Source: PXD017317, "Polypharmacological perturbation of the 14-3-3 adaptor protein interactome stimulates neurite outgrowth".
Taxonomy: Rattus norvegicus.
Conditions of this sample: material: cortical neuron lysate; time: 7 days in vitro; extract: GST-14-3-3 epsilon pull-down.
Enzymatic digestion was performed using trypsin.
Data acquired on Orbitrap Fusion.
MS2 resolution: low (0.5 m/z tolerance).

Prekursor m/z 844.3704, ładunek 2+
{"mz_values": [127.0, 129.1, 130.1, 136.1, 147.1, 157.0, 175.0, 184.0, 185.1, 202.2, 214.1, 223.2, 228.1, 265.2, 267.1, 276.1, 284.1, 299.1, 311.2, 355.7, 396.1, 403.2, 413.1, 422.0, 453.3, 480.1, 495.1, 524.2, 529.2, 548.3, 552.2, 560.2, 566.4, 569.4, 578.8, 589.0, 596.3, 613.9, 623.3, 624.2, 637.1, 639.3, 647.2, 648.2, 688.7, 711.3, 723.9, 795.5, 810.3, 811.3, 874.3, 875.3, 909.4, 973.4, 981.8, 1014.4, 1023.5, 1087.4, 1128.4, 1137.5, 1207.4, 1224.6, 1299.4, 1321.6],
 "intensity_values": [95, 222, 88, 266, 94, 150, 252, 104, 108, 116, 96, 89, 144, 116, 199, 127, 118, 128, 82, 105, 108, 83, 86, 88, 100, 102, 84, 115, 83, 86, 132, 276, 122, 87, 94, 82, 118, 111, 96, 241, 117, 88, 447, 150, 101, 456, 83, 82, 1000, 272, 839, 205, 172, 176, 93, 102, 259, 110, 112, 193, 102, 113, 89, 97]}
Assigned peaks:
y2+	276.1
y6+	624.2
y7+	711.3
y8+	874.3
y9+	973.4
y10+	1087.4
b2-H2O+	157.0
b3-H2O+	228.1
a2+	147.1
b2+ or y1+	175.0
imm(Y)	136.1
y8+ isotope	875.3
Proposed sequence: SSAGPSNNVYSGGSM[Oxidation]TR [90%]
Monoisotopic mass: 1686.7268 Da
Intensity explained: 29%
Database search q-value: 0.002
Source protein: Serine/threonine-protein kinase MARK1 (Mark1, O08678)
Residues: 485-501
Organism: Rattus norvegicus
Residues the ladder does not order: S1-N7, G12-M15, T16-R17